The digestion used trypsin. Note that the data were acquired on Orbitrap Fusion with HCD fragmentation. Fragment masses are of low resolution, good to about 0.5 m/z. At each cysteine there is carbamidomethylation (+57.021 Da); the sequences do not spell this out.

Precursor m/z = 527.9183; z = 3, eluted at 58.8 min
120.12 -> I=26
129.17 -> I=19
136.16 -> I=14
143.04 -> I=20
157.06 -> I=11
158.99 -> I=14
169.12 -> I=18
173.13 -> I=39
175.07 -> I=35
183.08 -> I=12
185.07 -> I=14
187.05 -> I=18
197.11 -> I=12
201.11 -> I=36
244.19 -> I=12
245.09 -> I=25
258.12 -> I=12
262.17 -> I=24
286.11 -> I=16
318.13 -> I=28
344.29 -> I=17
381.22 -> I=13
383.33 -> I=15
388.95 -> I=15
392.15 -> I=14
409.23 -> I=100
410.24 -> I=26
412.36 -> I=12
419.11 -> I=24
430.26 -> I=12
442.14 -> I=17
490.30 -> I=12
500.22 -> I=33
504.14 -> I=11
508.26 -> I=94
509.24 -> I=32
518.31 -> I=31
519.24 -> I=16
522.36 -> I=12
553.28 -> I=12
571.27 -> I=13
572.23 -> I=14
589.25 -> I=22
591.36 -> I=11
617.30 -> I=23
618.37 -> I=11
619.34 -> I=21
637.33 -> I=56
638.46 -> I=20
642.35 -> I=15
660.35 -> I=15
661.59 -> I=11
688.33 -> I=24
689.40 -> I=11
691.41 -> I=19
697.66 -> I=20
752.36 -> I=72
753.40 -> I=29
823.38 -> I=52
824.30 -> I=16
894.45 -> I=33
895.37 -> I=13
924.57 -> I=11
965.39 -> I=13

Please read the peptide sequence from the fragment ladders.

In neutral form, the 3+ precursor at m/z 527.9183 has a mass of 1580.733 Da.

y series, read from the C-terminus, beginning at water plus a proton (19.018):
y1 175.07: +156.05 = R
y2 262.17: +87.10 = S
y3 409.23: +147.06 = F
y4 508.26: +99.03 = V
y5 637.33: +129.07 = E
y6 752.36: +115.03 = D
y7 823.38: +71.02 = A
y8 894.45: +71.07 = A
y9 965.39: +70.94 = A
What is left from the last y ion to MH+: 616.35 = an unassigned stretch

Reading from the N-terminal end, the b series starts at a proton (1.007):
b2 201.11: +200.10 = a gap, perhaps A + E, or L/I + S, or T + V
b? 518.31: +317.20 = a gap, perhaps M + W
b? 617.30: +98.99 = V
b? 688.33: +71.03 = A

These steps get as far as [200.10][317.20]VAAADEVFSR, leaving the gaps open.

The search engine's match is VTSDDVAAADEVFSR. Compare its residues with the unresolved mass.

The gap of 200.10 is VT, calculated 200.116.
The gap of 317.20 is SDD, calculated 317.086.
Whole peptide: calculated 1580.732 Da, measured 1580.733.

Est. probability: 0.99
Fragment assignments:
120.12 Imm-F
173.13 a2
175.07 y1
183.08 b2-H2O
201.11 b2
244.19 y2-H2O
245.09 y2-NH3
262.17 y2
392.15 y3-NH3
409.23 y3
410.24 y3 M+1
412.36 y7^2+
500.22 b5-H2O
508.26 y4
509.24 y4 M+1
518.31 b5
589.25 a6
617.30 b6
618.37 b6 M+1
619.34 y5-H2O
637.33 y5
638.46 y5 M+1
688.33 b7
689.40 b7 M+1
691.41 y13^2+
752.36 y6
753.40 y6 M+1
823.38 y7
824.30 y7 M+1
894.45 y8
895.37 y8 M+1
965.39 y9